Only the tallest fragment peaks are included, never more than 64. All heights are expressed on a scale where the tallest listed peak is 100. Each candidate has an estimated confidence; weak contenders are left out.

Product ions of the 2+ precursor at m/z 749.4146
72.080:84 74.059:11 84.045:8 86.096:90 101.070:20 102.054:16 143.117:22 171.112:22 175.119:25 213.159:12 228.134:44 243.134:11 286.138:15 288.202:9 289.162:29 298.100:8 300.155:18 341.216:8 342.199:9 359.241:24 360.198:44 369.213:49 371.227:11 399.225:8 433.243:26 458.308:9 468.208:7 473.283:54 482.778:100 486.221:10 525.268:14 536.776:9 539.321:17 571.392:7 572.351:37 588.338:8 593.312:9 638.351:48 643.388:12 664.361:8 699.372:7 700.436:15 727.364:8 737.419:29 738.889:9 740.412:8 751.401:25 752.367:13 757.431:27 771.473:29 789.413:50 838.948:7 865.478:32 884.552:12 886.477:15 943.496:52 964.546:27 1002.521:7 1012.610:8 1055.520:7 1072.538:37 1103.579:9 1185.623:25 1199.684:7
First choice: GLEGEQLAELVALR
Conf.: near certain
PTMs: none | Calculated mass: 1496.8199 Da | Error: -3.5 ppm | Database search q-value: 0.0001 | Observed mass: 1496.815 Da
Peak assignments: 86.10 (imm(L/I)), 72.08 (imm(V)), 771.47 (y7), 175.12 (y1), 359.24 (y3), 143.12 (a2), 171.11 (b2), 101.07 (imm(Q)), 300.16 (b3), 102.05 (imm(E)), 700.44 (y6), 884.55 (y8), 486.22 (b5), 288.20 (y2), 458.31 (y4), 342.20 (ELV internal), 84.05 (imm(E-18)), 1012.61 (y9), 740.41 (p-18^2), 727.36 (b7), 664.36 (y12^2), 468.21 (b5-18), 571.39 (y5)

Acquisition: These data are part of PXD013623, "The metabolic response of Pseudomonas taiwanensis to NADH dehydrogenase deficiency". The material is from Pseudomonas taiwanensis. For digestion, trypsin was used. Acquired on 6550 iFunnel Q-TOF LC/MS.